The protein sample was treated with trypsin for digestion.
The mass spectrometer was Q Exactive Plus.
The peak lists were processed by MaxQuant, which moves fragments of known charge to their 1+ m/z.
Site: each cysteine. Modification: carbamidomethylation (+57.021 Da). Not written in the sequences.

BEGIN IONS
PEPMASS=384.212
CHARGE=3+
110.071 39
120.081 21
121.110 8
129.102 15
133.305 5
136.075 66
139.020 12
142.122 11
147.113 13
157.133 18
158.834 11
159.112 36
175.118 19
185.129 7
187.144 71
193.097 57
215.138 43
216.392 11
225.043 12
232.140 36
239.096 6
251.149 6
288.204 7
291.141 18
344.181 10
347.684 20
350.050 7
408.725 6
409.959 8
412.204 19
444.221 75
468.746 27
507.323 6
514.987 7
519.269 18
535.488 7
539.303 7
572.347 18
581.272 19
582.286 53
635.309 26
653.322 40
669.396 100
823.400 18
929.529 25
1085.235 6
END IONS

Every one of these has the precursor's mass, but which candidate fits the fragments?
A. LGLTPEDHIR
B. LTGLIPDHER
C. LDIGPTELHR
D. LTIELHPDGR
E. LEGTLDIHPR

LTIELHPDGR, labeled D. Matched b and y ions: 3 for A, 4 for B, 2 for C, 11 for D and 2 for E.

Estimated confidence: almost certain, 99%
Labelled peaks:
110.07  Imm-H
175.12  y1
187.14  a2
215.14  b2
232.14  y2
291.14  y5 2+
344.18  int TIE
347.68  y6 2+
412.20  y7 2+
444.22  y4
468.75  y8 2+
519.27  y9 2+
581.27  y5
823.40  y7